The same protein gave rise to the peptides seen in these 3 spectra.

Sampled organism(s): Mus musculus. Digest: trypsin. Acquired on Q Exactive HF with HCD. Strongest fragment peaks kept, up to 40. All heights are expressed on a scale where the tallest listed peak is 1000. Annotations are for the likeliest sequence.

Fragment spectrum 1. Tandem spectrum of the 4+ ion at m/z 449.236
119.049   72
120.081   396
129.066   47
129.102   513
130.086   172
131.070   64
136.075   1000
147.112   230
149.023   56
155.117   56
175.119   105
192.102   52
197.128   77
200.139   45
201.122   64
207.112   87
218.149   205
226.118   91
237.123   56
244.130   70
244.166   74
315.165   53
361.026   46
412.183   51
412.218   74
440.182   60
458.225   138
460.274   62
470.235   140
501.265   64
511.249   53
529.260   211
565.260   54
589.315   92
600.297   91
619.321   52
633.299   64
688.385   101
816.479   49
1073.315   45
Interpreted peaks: {"147.112": "y1 +K", "218.149": "y2 +A", "460.274": "y4 +LE", "589.315": "y5 +E", "688.385": "y6 +V", "816.479": "y7 +K", "244.130": "b2 +KD", "458.225": "b4 +VD", "529.260": "b5 +A", "600.297": "b6 +A", "129.102": "y1-H2O", "130.086": "y1-NH3", "200.139": "y2-H2O", "201.122": "y2-NH3", "226.118": "b2-H2O", "511.249": "b5-H2O", "501.265": "a5", "136.075": "Imm-Y"}
Potential peptides:
#1 KDVDAAYTNKVELEAK [99%]

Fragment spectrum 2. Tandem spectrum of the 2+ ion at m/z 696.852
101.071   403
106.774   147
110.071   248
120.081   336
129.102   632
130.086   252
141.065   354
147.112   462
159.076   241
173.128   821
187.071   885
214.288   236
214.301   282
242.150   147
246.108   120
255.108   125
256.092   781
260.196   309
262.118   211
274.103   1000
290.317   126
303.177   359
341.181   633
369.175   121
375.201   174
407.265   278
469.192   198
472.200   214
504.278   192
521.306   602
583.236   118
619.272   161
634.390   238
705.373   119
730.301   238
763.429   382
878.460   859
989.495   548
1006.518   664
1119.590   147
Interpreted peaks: {"147.112": "y1 +K", "260.196": "y2 +L", "407.265": "y3 +F", "521.306": "y4 +N", "634.390": "y5 +I", "763.429": "y6 +E", "878.460": "y7 +D", "1006.518": "y8 +Q", "187.071": "b2 +AD", "274.103": "b3 +S", "129.102": "y1-H2O", "130.086": "y1-NH3", "504.278": "y4-NH3", "989.495": "y8-NH3", "256.092": "b3-H2O", "369.175": "b4-H2O", "159.076": "a2", "246.108": "a3", "242.150": "internal-LQ", "262.118": "internal-NF", "375.201": "internal-INF", "472.200": "internal-DEIN", "101.071": "Imm-Q", "120.081": "Imm-F"}
Potential peptides:
#1 ADSLQDEINFLK [99%]

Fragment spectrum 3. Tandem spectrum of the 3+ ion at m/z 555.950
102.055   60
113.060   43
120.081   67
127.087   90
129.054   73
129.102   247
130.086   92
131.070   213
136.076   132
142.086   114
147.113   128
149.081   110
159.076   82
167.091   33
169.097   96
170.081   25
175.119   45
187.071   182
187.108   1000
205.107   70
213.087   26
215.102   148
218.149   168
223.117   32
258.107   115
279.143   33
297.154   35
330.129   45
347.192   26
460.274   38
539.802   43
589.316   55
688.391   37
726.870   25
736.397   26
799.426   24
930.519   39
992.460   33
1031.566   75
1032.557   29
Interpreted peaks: {"147.113": "y1 +K", "218.149": "y2 +A", "347.192": "y3 +E", "460.274": "y4 +L", "589.316": "y5 +E", "688.391": "y6 +V", "930.519": "y8 +NK", "1031.566": "y9 +T", "215.102": "b2 +DV", "330.129": "b3 +D", "129.102": "y1-H2O", "130.086": "y1-NH3", "187.108": "a2", "159.076": "internal-DA-CO", "187.071": "internal-DA", "258.107": "internal-DAA", "102.055": "Imm-E", "136.076": "Imm-Y"}
Potential peptides:
#1 DVDAAYTNKVELEAK [99%]

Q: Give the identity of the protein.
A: Keratin, type II cytoskeletal 7 (Krt7, Q9DCV7).

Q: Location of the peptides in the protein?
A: KDVDAAYTNKVELEAK (193-208), DVDAAYTNKVELEAK (194-208), ADSLQDEINFLK (209-220).

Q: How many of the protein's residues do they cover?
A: 28/457 residues (6%).